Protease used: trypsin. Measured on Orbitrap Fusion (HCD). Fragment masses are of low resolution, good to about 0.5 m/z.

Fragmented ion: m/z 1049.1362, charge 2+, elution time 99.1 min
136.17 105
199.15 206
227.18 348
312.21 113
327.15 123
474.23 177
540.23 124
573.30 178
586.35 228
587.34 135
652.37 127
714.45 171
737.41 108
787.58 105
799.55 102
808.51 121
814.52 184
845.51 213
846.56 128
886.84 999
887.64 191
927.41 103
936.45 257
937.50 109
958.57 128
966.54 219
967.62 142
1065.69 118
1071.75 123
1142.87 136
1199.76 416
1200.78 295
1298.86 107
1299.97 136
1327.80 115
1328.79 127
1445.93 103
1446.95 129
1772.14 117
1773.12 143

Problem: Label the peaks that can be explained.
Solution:
199.15: a2
227.18: b2
474.23: y4
652.37: b6
714.45: y14-H2O 2+
787.58: y15 2+
799.55: b7
845.51: y8
846.56: y8 isotope
886.84: y17 2+
958.57: y9
1071.75: y10
1142.87: y11
1199.76: y12
1200.78: y12 isotope
1298.86: y13
1445.93: y14
1772.14: y17
1773.12: y17 isotope

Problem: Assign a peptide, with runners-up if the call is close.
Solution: ILVPTQFVGAIIGKEGLTIK (prob. 0.99)

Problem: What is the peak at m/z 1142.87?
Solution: At m/z 1142.87 the ion is y11, which denotes the last 11 residues (AIIGKEGLTIK), charge 1+.

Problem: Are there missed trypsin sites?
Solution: The enzyme failed to cut after K14, giving a count of 1.

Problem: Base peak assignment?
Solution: Peak at m/z 886.84, assigned y17 2+: the last 17 residues (PTQFVGAIIGKEGLTIK), charge 2+.

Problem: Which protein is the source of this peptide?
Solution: Insulin-like growth factor 2 mRNA-binding protein 2 (IGF2BP2, Q9Y6M1), residues 198 to 217.